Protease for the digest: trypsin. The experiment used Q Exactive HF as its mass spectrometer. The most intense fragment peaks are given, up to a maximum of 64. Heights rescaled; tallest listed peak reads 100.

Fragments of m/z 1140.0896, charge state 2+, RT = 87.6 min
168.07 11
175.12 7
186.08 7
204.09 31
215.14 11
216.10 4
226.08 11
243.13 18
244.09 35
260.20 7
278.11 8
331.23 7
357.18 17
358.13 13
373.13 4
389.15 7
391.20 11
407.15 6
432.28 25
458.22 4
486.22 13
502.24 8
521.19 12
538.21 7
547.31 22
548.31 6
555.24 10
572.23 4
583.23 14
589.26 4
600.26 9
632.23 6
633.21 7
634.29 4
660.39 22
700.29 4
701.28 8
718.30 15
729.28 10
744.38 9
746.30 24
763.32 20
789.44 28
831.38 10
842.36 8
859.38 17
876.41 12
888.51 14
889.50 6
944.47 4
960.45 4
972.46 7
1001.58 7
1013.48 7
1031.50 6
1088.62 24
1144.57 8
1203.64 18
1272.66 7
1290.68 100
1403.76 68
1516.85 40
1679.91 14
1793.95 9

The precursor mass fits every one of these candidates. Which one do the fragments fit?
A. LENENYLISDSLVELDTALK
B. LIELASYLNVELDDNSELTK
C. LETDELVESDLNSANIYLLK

A = LENENYLISDSLVELDTALK. b and y ions matched: 21 for A, 0 for B and 2 for C.

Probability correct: 0.99
Peaks accounted for: 260.20 is y2, 331.23 is y3, 432.28 is y4, 547.31 is y5, 660.39 is y6, 789.44 is y7, 888.51 is y8, 1001.58 is y9, 1088.62 is y10, 1203.64 is y11, 1290.68 is y12, 1403.76 is y13, 1516.85 is y14, 1679.91 is y15, 1793.95 is y16, 243.13 is b2, 357.18 is b3, 486.22 is b4, 600.26 is b5, 763.32 is b6, 876.41 is b7, 1272.66 is y12-H2O, 583.23 is b5-NH3, 746.30 is b6-NH3, 859.38 is b7-NH3, 972.46 is b8-NH3, 215.14 is a2, 458.22 is a4, 216.10 is int. EN-CO, 226.08 is int. EN-H2O, 244.09 is int. EN, 278.11 is int. NY, 358.13 is int. NEN, 373.13 is int. ENE, 389.15 is int. ENY-H2O, 391.20 is int. NYL, 407.15 is int. ENY